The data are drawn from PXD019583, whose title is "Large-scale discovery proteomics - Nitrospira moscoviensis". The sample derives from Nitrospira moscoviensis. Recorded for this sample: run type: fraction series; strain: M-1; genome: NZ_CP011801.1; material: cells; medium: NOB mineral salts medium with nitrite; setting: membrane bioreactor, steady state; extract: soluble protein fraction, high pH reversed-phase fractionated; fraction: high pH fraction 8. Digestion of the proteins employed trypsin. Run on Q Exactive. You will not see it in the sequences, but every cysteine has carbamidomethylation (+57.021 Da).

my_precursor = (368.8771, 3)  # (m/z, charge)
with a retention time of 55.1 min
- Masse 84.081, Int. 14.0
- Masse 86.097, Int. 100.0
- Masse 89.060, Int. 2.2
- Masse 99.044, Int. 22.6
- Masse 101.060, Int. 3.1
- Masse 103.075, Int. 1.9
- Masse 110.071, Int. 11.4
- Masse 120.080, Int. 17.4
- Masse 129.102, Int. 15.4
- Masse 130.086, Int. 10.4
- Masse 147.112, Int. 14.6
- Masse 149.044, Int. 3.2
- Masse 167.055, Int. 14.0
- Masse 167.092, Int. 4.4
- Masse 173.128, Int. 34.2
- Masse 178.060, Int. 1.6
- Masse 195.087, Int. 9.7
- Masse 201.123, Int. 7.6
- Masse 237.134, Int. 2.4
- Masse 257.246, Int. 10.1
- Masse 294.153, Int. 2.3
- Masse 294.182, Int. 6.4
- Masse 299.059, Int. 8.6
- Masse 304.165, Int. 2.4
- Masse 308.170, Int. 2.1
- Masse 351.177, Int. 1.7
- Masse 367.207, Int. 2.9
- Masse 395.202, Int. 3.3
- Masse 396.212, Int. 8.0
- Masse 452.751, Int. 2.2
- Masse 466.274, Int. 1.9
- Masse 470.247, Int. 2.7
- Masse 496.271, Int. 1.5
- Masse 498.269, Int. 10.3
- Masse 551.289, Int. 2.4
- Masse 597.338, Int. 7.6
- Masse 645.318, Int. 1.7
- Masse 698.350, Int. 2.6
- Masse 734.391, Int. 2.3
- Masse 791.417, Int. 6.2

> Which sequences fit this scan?
- ISLGHVGFFK (99%)

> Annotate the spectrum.
y1	147.112
y2	294.182
y4	498.269
y5	597.338
y6	734.391
y7	791.417
y7++	396.212
y8++	452.751
y9++	496.271
b2	201.123
y1-H2O	129.102
y1-NH3	130.086
a2	173.128
internal GH-CO	167.092
internal GH	195.087
internal HV	237.134
internal GHV	294.153
internal VGF	304.165
internal LGH	308.170
internal GHVG	351.177
internal SLGH	395.202
imm. K-NH3	84.081
imm. L/I	86.097
imm. H	110.071
imm. F	120.080

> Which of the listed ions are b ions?
b2.

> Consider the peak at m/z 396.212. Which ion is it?
The peak at m/z 396.212 is y7++: the last 7 residues (GHVGFFK), charge 2+.

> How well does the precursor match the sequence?
theoretical_mz=368.8782; error=-3.0 ppm.